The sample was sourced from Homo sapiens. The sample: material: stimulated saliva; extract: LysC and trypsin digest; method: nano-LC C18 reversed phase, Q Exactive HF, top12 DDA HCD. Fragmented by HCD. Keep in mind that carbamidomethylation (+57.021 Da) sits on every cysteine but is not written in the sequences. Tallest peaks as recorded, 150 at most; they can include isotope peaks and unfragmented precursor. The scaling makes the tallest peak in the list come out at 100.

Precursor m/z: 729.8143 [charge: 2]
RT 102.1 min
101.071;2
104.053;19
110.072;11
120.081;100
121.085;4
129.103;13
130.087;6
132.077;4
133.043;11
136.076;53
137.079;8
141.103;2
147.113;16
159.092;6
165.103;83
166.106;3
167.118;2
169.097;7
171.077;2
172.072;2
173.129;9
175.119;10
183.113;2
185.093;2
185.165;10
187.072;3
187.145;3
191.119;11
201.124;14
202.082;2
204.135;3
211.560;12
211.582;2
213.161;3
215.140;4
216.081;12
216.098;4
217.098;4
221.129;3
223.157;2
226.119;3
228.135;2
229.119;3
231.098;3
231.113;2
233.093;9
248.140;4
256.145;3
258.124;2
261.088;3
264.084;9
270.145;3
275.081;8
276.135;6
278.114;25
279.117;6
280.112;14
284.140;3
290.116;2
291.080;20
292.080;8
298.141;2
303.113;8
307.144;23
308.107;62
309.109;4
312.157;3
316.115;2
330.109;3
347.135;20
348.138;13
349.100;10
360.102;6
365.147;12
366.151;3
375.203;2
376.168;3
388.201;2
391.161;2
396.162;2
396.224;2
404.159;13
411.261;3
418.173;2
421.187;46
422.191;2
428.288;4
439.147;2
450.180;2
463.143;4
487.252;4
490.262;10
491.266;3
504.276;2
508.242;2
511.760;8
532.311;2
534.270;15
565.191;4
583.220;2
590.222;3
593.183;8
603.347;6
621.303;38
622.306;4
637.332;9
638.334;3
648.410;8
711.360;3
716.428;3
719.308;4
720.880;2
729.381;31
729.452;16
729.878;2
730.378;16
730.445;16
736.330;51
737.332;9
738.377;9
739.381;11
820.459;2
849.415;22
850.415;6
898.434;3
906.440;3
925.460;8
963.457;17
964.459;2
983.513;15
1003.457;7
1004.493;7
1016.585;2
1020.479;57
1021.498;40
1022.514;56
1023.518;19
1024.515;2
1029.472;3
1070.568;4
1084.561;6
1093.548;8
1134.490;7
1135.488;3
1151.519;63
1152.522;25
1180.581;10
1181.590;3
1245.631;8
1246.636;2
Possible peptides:
#1 FCMGNIDSINCK | 99%
Modified residues: only the fixed ones
Elemental formula: C59H95N17O20S3
Intensity explained: 47%
Source protein: Serpin B5 (SERPINB5, P36952)
Residues: 204-215
Taxon: Homo sapiens
Order not shown by the fragments: F1-C2
Ion assignments:
m/z 104.053: Imm-M
m/z 120.081: Imm-F
m/z 121.085: Imm-F isotope
m/z 129.103: y1-18
m/z 130.087: y1-17
m/z 133.043: Imm-C(cam)
m/z 147.113: y1
m/z 172.072: GN internal
m/z 173.129: SI-28 internal
m/z 183.113: SI-18 internal
m/z 201.124: SI internal
m/z 228.135: NI internal
m/z 229.119: ID internal
m/z 264.084: CM-28 internal
m/z 275.081: NC internal
m/z 280.112: a2
m/z 290.116: y2-17
m/z 292.080: CM internal
m/z 303.113: MGN internal
m/z 307.144: y2
m/z 308.107: b2
m/z 309.109: b2 isotope
m/z 349.100: CMG internal
m/z 404.159: y3-17
m/z 421.187: y3
m/z 422.191: y3 isotope
m/z 439.147: b3
m/z 463.143: CMGN internal
m/z 534.270: y4
m/z 593.183: b5-17
m/z 621.303: y5
m/z 622.306: y5 isotope
m/z 719.308: y6-17
m/z 736.330: y6
m/z 737.332: y6 isotope
m/z 849.415: y7
m/z 850.415: y7 isotope
m/z 963.457: y8
m/z 964.459: y8 isotope
m/z 1003.457: y9-17
m/z 1020.479: y9
m/z 1151.519: y10
m/z 1152.522: y10 isotope